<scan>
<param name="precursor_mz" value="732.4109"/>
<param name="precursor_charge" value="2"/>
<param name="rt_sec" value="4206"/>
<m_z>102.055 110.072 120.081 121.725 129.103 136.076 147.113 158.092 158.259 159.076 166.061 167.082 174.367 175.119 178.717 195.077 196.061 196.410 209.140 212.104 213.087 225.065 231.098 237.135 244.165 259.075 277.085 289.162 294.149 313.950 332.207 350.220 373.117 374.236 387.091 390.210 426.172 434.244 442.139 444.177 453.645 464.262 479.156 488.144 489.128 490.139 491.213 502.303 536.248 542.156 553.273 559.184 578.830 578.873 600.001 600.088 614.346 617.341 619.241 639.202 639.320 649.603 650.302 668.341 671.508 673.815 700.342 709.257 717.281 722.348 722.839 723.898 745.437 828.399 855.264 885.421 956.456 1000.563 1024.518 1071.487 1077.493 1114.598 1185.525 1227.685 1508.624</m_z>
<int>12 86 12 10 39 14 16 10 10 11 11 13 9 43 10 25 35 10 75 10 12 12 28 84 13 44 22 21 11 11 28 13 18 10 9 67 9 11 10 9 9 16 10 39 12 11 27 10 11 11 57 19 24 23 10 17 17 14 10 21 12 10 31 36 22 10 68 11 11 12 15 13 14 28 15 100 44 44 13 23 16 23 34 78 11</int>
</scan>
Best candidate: HVLNPSAKPFTPR
Match confidence: very high
PTMs: none
Molecular formula: C67H106N20O17
Calculated monoisotopic mass: 1462.8045 Da
Mass error: +1.9 ppm
Bonds covered: 6 of 12
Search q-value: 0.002
Organism: Drosophila melanogaster
Measured neutral mass: 1462.807 Da
Assignments: 110.072: imm. H; 237.135: b2; 1227.685: y11; 209.140: a2; 1000.563: y9; 175.119: y1; 332.207: b3-H2O; 1114.598: y10; 614.346: y11²⁺; 464.262: b4; 745.437: y6; 617.341: y5; 723.898: prec-NH3²⁺; 350.220: b3; 120.081: imm. F; 158.092: y1-NH3

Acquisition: Sample organism: Drosophila melanogaster. Sample details: strain: S2R+; material: cells; genotype: control knockdown (lacZ dsRNA). Enzyme: trypsin. Instrument = Q Exactive Plus; fragmentation = HCD.